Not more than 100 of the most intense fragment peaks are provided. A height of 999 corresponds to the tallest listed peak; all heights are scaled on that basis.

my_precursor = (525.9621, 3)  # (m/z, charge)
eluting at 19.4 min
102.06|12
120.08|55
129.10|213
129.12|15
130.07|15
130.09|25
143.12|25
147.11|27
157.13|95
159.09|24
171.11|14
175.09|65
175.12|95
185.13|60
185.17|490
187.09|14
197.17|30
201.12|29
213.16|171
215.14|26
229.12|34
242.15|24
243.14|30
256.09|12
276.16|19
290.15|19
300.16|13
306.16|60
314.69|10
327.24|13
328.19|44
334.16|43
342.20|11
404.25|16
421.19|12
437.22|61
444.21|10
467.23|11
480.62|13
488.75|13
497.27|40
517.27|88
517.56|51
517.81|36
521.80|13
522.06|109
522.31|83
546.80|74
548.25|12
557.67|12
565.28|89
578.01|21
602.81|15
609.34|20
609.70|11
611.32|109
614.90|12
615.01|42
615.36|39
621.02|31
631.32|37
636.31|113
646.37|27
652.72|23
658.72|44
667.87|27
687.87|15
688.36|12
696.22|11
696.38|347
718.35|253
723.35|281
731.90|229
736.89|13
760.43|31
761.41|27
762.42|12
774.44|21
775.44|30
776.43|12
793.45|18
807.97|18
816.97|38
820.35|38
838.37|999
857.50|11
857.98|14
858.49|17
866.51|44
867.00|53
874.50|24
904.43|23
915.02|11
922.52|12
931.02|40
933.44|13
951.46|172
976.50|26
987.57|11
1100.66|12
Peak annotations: y1 +R = 175.12; y5 = 611.32; y5^2+ = 306.16; y8^2+ +PER = 497.27; y9^2+ +V = 546.80; y11^2+ +IE = 667.87; y12^2+ +G = 696.38; y13^2+ +A = 731.90; b3 +LAG = 242.15; y8-NH3 = 976.50; y8-NH3^2+ = 488.75; y10-NH3^2+ = 602.81; y12-NH3^2+ = 687.87; a2 = 157.13; internal-GIE = 300.16; internal-IEV = 342.20; E immonium = 102.06; R immonium = 129.12
Putative peptide: LAGIEVPERGEHIR, almost certain
PTMs: none
Observed mass: 1574.864 Da
Likely also present: VLDSAQFDR (2+), giving b2 = 213.16; y2 = 290.15; b3 = 328.19; y3 = 437.22; y4 = 565.28; y5 = 636.31; y6 = 723.35; y7 = 838.37; y8 = 951.46

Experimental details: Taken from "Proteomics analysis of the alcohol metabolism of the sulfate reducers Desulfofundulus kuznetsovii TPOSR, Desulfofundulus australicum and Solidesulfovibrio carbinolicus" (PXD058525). Conditions of this sample: material: cells; genotype: wild type; treatment: electron donor: methanol; dose: 20 mM; medium: sulfate basal medium with cobalt and vitamin B12; time: mid-exponential phase. The proteins underwent trypsin digestion. Mass spectrometer Orbitrap Exploris 480, fragmentation HCD.